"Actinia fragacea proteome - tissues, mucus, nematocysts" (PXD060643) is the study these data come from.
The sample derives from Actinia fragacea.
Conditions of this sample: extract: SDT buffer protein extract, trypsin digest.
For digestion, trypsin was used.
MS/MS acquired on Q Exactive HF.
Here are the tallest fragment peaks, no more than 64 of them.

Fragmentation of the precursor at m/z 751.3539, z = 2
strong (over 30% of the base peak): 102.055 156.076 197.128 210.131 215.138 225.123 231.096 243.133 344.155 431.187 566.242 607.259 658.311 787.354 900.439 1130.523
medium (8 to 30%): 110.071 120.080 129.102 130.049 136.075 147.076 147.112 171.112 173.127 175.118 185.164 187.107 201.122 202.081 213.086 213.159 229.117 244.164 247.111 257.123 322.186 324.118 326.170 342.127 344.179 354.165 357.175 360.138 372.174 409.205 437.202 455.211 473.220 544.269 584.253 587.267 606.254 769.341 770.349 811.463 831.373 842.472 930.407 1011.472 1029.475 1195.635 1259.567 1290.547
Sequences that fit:
#1 ELETEIENISSTH, 0.99
Modified residues: none
Monoisotopic mass: 1500.6944 Da
Mass error: -0.8 ppm
Matched intensity: 59%
Backbone bonds with an ion: 11 of 12
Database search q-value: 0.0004
Protein: Major antigen-like (LOC116302485, A0A6P8ILG1)
Observed mass: 1500.693 Da
Annotation:
102.055  a1
110.071  Imm-H
156.076  y1
173.127  int IS-CO
201.122  int IS
213.086  int ET-H2O
215.138  a2
225.123  b2-H2O
231.096  int ET
243.133  b2
257.123  y2
342.127  int ETE-H2O
344.155  y3
344.179  a3
354.165  b3-H2O
357.175  int IEN
360.138  int ETE
372.174  b3
431.187  y4
455.211  b4-H2O
473.220  b4
544.269  y5
584.253  b5-H2O
658.311  y6
769.341  y7-H2O
787.354  y7
900.439  y8
1011.472  y9-H2O
1029.475  y9
1130.523  y10
1259.567  y11